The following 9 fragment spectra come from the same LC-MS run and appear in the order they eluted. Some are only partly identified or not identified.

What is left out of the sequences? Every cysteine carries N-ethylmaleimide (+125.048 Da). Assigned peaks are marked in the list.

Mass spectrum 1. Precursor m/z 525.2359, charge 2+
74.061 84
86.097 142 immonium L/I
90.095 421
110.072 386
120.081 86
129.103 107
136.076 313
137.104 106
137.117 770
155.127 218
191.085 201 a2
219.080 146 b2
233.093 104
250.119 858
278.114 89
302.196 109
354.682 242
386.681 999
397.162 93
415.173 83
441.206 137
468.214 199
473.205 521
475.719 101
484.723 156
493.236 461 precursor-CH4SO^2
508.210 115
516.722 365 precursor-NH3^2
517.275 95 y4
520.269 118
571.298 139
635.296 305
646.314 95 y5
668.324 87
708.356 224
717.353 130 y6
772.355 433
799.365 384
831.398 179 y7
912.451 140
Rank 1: M(ox)ANAEDLNR
How sure: 0.90
Close rivals: n/a
PTMs: oxidation on M1; Calculated monoisotopic mass: 1048.4608 Da; Organism: Drosophila melanogaster

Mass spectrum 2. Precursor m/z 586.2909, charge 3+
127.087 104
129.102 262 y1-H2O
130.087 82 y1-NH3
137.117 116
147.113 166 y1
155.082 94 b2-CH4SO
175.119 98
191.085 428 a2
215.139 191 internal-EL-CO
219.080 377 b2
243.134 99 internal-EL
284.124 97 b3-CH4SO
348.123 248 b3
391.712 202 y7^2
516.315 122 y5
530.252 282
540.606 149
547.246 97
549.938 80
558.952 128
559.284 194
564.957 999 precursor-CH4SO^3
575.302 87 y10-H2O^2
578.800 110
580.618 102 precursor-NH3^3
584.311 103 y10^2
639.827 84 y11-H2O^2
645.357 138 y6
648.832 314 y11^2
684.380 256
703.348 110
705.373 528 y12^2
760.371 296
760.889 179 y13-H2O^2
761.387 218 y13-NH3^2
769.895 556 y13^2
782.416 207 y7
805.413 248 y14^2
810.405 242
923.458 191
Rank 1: M(ox)AELEEQKHEAANLK
How sure: 0.99
Close rivals: n/a
PTMs: oxidation on M1; Calculated monoisotopic mass: 1755.8461 Da; Organism: Drosophila melanogaster

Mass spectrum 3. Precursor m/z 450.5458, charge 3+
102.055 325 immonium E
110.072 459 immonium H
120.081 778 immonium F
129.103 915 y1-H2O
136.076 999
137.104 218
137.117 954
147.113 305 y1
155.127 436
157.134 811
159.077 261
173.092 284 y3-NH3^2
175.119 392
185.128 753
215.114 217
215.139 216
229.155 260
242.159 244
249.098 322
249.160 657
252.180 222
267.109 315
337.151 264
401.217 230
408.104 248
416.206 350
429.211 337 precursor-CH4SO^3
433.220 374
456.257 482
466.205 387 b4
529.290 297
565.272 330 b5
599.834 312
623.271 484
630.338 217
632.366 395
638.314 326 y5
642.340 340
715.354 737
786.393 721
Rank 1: HVDNVM(ox)FENTK
How sure: 0.90
Close rivals: n/a
PTMs: oxidation on M6; Calculated monoisotopic mass: 1348.6082 Da; Organism: Drosophila melanogaster

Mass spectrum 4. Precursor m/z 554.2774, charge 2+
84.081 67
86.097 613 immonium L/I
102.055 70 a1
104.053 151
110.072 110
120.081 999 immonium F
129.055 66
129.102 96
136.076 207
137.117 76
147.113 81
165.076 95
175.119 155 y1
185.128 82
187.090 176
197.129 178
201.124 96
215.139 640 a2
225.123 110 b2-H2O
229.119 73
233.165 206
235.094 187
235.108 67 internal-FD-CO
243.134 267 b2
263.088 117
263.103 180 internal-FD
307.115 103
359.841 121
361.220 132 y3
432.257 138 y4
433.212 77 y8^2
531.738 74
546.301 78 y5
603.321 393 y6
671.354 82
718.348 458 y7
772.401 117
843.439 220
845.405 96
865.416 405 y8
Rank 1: ELFDGNASVR
How sure: 0.99
Close rivals: n/a
PTMs: none; Calculated monoisotopic mass: 1106.5356 Da; Organism: Drosophila melanogaster

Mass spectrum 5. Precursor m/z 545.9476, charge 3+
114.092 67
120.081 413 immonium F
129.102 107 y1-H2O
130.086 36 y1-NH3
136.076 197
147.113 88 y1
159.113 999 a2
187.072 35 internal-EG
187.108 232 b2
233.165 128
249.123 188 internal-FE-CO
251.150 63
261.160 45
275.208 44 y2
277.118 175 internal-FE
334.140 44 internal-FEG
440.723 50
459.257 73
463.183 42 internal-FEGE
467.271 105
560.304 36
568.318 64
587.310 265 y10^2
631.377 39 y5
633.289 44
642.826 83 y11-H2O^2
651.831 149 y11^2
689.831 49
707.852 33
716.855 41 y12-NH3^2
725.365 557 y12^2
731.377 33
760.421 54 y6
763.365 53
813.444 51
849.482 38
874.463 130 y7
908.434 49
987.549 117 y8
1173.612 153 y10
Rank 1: SVFEGELNEENLKK
How sure: 0.99
Close rivals: n/a
PTMs: none; Calculated monoisotopic mass: 1634.8152 Da; Organism: Drosophila melanogaster

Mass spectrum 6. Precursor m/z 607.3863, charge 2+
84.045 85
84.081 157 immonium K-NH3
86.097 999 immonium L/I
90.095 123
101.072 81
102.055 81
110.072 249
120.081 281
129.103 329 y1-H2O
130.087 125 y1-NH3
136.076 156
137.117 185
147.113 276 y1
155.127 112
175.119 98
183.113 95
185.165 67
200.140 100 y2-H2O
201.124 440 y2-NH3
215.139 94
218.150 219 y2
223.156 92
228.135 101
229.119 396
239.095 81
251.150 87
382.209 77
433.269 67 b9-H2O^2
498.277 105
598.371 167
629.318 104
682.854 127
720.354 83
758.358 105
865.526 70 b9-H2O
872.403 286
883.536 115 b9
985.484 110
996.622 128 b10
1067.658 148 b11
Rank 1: LRGSLVGLSLAK
How sure: 0.90
Close rivals: n/a
PTMs: none; Calculated monoisotopic mass: 1212.7554 Da; Organism: Drosophila melanogaster

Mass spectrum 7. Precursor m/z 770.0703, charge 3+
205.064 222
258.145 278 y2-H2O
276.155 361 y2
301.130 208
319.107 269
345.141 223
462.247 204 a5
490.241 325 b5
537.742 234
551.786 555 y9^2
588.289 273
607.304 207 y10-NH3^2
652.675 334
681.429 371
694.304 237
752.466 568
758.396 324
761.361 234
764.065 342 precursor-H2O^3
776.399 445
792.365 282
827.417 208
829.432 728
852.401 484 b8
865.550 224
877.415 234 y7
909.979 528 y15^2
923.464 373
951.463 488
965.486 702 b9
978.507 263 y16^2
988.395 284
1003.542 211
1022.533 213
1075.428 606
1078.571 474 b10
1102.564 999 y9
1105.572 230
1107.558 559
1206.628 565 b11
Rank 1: (pyro)-QAVAHSFQLLQPKEELTEEK
How sure: 0.90
Close rivals: n/a
PTMs: cyclisation to pyroglutamate on the N-terminus; Calculated monoisotopic mass: 2307.1747 Da; Organism: Drosophila melanogaster

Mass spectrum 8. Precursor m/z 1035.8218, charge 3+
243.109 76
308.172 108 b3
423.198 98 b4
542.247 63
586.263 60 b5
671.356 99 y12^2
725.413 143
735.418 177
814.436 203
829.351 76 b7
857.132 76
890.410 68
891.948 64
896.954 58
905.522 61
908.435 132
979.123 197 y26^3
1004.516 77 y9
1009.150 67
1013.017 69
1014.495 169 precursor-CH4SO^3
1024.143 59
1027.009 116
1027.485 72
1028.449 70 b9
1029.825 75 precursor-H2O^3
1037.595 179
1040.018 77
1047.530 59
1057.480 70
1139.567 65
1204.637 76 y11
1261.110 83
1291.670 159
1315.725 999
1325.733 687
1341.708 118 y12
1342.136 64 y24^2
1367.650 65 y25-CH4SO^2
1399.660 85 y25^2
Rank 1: AVHDYNEAQAANM(ox)AYVHSISELETNLAK
How sure: 0.90
Close rivals: n/a
PTMs: oxidation on M13; Calculated monoisotopic mass: 3104.4509 Da; Organism: Drosophila melanogaster

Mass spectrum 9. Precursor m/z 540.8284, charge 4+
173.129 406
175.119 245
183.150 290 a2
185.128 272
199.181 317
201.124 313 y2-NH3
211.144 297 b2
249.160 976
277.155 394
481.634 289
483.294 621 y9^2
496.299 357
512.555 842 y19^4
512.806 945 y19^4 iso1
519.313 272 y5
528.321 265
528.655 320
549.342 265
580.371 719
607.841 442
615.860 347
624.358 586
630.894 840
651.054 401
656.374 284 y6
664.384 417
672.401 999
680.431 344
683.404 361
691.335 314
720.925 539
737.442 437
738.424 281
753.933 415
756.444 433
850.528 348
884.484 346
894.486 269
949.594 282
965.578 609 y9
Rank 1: LPTGFPVKIEIPVLHTVTAK
How sure: 0.60
Close rivals: n/a
Looks chimeric with: GTTVTPIVLLQALHR [z=3] - y1 175.119, y4 496.299, y5 624.358, y6 737.442, y7 850.528, y8 949.594

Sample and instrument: Material from Drosophila melanogaster was analysed. Sample details: strain: S2R+; material: cells; silac mix: Hakai knockdown (heavy) vs lacZ control knockdown (light), forward. Enzymatic digestion was performed using trypsin. Measured on Q Exactive Plus (HCD).